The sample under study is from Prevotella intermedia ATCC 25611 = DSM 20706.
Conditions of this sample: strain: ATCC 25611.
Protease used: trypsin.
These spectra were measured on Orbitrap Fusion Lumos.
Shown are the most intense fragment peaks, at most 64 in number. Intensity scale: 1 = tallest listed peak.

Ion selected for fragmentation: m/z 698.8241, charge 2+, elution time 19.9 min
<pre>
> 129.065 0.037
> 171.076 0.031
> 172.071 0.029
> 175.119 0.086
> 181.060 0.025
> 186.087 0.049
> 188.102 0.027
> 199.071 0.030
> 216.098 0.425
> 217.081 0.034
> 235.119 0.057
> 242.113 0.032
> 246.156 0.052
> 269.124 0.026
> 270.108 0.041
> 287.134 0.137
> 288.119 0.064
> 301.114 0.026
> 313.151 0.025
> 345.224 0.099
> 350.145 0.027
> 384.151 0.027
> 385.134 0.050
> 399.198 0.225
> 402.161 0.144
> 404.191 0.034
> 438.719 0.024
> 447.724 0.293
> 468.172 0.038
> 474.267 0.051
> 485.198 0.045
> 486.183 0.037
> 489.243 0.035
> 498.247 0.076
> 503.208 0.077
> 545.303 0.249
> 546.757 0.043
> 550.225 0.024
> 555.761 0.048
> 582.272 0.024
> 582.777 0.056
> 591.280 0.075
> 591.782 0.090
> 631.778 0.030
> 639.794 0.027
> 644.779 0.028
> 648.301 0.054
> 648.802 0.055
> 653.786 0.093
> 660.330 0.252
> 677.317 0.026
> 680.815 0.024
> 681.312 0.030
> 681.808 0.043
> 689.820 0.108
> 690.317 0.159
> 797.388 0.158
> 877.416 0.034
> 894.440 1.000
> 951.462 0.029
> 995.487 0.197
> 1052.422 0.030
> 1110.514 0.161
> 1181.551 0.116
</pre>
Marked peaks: 175.119 y1; 246.156 y2; 345.224 y3; 474.267 y4; 545.303 y5; 660.330 y6; 797.388 y7; 399.198 y7²⁺; 894.440 y8; 447.724 y8²⁺; 995.487 y9; 498.247 y9²⁺; 1110.514 y10; 555.761 y10²⁺; 1181.551 y11; 591.280 y11²⁺; 648.301 y12²⁺; 216.098 b2; 287.134 b3; 402.161 b4; 503.208 b5; 1052.422 b10; 877.416 y8-NH3; 438.719 y8-H2O²⁺; 489.243 y9-H2O²⁺; 546.757 y10-H2O²⁺; 582.272 y11-H2O²⁺; 639.794 y12-NH3²⁺; 199.071 b2-NH3; 269.124 b3-H2O; 270.108 b3-NH3; 384.151 b4-H2O; 385.134 b4-NH3; 485.198 b5-H2O; 486.183 b5-NH3; 188.102 a2; 689.820 parent-H2O²⁺; 690.317 parent-NH3²⁺; 186.087 int. NA; 217.081 int. DT; 235.119 int. PH; 288.119 int. ADT; 301.114 int. NAD; 350.145 int. PHD; 550.225 int. PHDAE; 591.782 y11²⁺+i; 648.802 y12²⁺+i
Proposed sequence: TNADTPHDAEVAR
Conf.: 99%
PTMs: none
Formula: C56H89N19O23
Calculated mass: 1395.6379 Da
Bonds covered: 12 of 12
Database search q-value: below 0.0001
Stretches of unproven order: none